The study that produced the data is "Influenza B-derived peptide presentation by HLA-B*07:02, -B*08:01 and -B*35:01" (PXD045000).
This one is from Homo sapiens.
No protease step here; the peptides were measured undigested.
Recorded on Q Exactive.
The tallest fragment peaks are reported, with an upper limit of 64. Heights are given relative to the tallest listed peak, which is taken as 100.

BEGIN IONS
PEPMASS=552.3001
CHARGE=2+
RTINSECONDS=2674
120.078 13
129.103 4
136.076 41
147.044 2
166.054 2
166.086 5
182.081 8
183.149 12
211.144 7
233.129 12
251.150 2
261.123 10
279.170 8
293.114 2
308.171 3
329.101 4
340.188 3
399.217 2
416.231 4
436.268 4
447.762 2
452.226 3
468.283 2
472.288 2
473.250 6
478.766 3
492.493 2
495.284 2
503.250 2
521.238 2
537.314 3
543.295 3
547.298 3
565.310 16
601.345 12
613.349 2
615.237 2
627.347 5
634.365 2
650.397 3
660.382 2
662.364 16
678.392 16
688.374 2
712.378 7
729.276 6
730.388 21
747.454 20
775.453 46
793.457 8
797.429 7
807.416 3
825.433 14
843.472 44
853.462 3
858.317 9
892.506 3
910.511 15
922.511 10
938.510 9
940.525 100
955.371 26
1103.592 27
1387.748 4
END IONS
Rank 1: YPLEKGHLF, 99%
Mods: none; Monoisotopic mass: 1102.5811 Da; Mass error: +4.1 ppm; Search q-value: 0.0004; Measured neutral mass: 1102.586 Da; Order not shown by the fragments: none
Peak assignments:
  940.525 y8
  843.472 y7
  136.076 immonium Y
  1103.592 p
  730.388 y6
  662.364 int(PLEKGH)
  910.511 a8
  825.433 b7
  601.345 y5
  183.149 int(PL-CO)
  233.129 a2
  261.123 b2
  922.511 y8-H2O
  938.510 b8
  279.170 y2
  712.378 y6-H2O
  211.144 int(PL)
  797.429 a7
  473.250 y4
  166.086 y1
  416.231 y3
  436.268 int(KGHL)
  308.171 int(GHL)
  340.188 int(PLE)
  543.295 p-H2O(2+)
  452.226 int(EKGH)
  807.416 b7-H2O
  503.250 b4
  468.283 int(PLEK)
  251.150 int(HL)